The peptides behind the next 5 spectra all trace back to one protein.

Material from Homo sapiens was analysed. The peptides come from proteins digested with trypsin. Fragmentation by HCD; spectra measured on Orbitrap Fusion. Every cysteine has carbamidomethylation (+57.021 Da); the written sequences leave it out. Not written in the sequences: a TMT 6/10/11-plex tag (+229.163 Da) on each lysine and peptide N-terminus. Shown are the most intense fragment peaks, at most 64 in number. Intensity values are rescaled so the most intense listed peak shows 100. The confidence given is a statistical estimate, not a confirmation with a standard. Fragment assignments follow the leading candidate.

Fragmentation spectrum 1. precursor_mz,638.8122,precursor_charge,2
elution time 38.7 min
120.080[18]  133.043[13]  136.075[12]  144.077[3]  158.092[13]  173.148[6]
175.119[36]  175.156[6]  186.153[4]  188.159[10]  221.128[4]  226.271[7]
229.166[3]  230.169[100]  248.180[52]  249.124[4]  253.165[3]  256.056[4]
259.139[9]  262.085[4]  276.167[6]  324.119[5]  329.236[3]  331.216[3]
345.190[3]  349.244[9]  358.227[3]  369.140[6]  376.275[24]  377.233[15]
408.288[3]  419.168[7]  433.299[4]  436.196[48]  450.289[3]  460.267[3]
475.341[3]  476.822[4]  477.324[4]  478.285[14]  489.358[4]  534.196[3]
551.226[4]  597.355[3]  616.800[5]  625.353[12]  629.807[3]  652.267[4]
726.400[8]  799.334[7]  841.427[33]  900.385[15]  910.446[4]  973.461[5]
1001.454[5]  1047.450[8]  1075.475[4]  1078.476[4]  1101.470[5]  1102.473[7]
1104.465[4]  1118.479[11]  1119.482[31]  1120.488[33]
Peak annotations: 175.119: y1+ +R, 276.167: y2+ +T, 436.196: y3+ +C, 551.226: y4+ +D, 652.267: y5+ +T, 799.334: y6+ +F, 900.385: y7+ +T, 377.233: b1+ +F, 478.285: b2+ +T, 625.353: b3+ +F, 726.400: b4+ +T, 841.427: b5+ +D, 1001.454: b6+ +C, 158.092: y1-NH3+, 259.139: y2-NH3+, 419.168: y3-NH3+, 534.196: y4-NH3+, 349.244: a1+, 450.289: a2+, 597.355: a3+, 973.461: a6+, 629.807: precursor-H2O++, 120.080: Imm-F, 133.043: Imm-C(cam), 230.169: whole tag
Suggested sequence: FTFTDCTR
Estimated probability: 0.99
Alternatives: none

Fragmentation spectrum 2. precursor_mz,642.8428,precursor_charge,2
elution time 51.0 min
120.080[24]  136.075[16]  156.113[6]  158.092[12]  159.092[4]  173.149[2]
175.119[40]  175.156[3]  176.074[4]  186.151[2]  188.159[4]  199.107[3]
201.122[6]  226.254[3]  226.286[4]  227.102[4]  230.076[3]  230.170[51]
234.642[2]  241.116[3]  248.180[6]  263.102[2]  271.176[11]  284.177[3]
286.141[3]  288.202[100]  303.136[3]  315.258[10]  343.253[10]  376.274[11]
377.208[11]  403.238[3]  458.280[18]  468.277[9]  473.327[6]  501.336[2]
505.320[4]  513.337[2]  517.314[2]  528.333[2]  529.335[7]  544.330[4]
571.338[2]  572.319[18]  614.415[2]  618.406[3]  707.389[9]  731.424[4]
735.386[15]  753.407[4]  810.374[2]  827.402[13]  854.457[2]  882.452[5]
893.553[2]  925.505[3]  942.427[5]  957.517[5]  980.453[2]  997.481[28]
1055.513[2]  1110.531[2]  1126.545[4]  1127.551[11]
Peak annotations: 175.119: y1+ +R, 288.202: y2+ +L, 827.402: y6+, 942.427: y7+ +D, 343.253: b1+ +I, 458.280: b2+ +D, 572.319: b3+ +N, 735.386: b4+ +Y, 882.452: b5+ +F, 997.481: b6+ +D, 158.092: y1-NH3+, 271.176: y2-NH3+, 810.374: y6-NH3+, 980.453: b6-NH3+, 315.258: a1+, 544.330: a3+, 707.389: a4+, 854.457: a5+, 230.076: int DN, 263.102: int FD, 120.080: Imm-F, 136.075: Imm-Y, 230.170: whole tag
Suggested sequence: IDNYFDLR
Estimated probability: 0.99
Alternatives: none

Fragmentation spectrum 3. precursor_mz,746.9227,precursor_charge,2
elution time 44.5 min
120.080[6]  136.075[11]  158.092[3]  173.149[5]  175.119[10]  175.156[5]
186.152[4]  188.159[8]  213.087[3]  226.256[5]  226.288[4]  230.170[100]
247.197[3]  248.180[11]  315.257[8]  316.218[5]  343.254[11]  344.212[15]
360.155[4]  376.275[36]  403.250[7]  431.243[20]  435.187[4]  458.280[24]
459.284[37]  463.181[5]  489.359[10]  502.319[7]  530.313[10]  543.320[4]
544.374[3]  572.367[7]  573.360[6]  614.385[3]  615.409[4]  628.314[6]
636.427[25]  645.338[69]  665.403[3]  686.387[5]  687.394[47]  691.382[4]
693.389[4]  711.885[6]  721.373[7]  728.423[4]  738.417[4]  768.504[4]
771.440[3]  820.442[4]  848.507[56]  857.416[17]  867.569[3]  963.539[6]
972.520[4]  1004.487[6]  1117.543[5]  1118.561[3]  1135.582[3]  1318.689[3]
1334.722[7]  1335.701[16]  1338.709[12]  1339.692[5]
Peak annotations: 376.275: y1+ +K, 489.359: y2+ +L, 636.427: y3+ +F, 848.507: y5+ +PD, 963.539: y6+ +D, 344.212: b1+ +N, 431.243: b2+ +S, 530.313: b3+ +V, 645.338: b4+ +D, 857.416: b6+ +PD, 1004.487: b7+ +F, 628.314: b4-NH3+, 316.218: a1+, 403.250: a2+, 502.319: a3+, 738.417: precursor-NH3++, 213.087: int DP, 360.155: int PDF, 120.080: Imm-F, 230.170: whole tag
Suggested sequence: NSVDPDFLK
Estimated probability: 0.99
Alternatives: none

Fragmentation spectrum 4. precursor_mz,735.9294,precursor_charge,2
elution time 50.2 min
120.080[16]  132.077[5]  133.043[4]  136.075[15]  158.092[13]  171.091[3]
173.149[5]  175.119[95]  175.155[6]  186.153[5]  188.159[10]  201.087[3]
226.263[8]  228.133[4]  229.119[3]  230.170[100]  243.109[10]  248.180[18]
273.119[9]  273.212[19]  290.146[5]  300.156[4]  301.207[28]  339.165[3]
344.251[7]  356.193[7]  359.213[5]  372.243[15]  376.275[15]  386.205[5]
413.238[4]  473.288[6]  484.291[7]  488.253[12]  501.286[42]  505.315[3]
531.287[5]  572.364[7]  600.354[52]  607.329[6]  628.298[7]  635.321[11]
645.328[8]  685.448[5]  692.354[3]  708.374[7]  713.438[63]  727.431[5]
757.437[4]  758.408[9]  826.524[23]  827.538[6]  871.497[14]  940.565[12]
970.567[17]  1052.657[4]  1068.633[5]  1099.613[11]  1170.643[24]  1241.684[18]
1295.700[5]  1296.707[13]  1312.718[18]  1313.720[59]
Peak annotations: 175.119: y1+ +R, 290.146: y2+ +D, 531.287: y4+ +QL, 645.328: y5+ +N, 758.408: y6+ +I, 871.497: y7+ +L, 970.567: y8+ +V, 1099.613: y9+ +E, 1170.643: y10+ +A, 301.207: b1+ +A, 372.243: b2+ +A, 501.286: b3+ +E, 600.354: b4+ +V, 713.438: b5+ +L, 826.524: b6+ +I, 940.565: b7+ +N, 1068.633: b8+ +Q, 158.092: y1-NH3+, 273.119: y2-NH3+, 386.205: y3-NH3+, 628.298: y5-NH3+, 273.212: a1+, 344.251: a2+, 473.288: a3+, 685.448: a5+, 201.087: int AE, 228.133: int IN, 229.119: int EV, 243.109: int NQ, 300.156: int AEV, 356.193: int INQ, 413.238: int AEVL, 230.170: whole tag
Suggested sequence: AAEVLINQLDR
Estimated probability: 0.99
Alternatives: none

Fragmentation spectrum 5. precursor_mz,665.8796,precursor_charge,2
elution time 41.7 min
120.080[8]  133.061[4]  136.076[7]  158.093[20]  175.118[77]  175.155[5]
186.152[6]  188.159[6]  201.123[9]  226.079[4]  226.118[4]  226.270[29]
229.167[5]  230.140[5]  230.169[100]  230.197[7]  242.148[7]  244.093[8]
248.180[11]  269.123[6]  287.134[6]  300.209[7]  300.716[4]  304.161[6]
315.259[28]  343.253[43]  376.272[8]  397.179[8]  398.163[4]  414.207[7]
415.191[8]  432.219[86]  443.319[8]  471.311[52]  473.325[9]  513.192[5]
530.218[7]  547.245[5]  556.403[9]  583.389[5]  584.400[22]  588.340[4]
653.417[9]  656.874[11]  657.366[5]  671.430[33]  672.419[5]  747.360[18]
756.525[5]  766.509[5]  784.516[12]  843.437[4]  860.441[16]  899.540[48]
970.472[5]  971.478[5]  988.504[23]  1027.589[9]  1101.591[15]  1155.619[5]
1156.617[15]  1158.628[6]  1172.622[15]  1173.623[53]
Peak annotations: 175.118: y1+ +R, 304.161: y2+ +E, 432.219: y3+ +Q, 547.245: y4+ +D, 747.360: y6+ +SL, 860.441: y7+ +I, 988.504: y8+ +Q, 343.253: b1+ +L, 471.311: b2+ +Q, 584.400: b3+ +I, 671.430: b4+ +S, 784.516: b5+ +L, 899.540: b6+ +D, 1027.589: b7+ +Q, 158.093: y1-NH3+, 287.134: y2-NH3+, 414.207: y3-H2O+, 415.191: y3-NH3+, 530.218: y4-NH3+, 971.478: y8-NH3+, 653.417: b4-H2O+, 315.259: a1+, 443.319: a2+, 556.403: a3+, 656.874: precursor-H2O++, 657.366: precursor-NH3++, 201.123: int IS, 242.148: int QI, 244.093: int DQ, 230.169: whole tag
Suggested sequence: LQISLDQER
Estimated probability: 0.99
Alternatives: none

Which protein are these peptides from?
Cytoplasmic dynein 2 heavy chain 1 (DYNC2H1, Q8NCM8).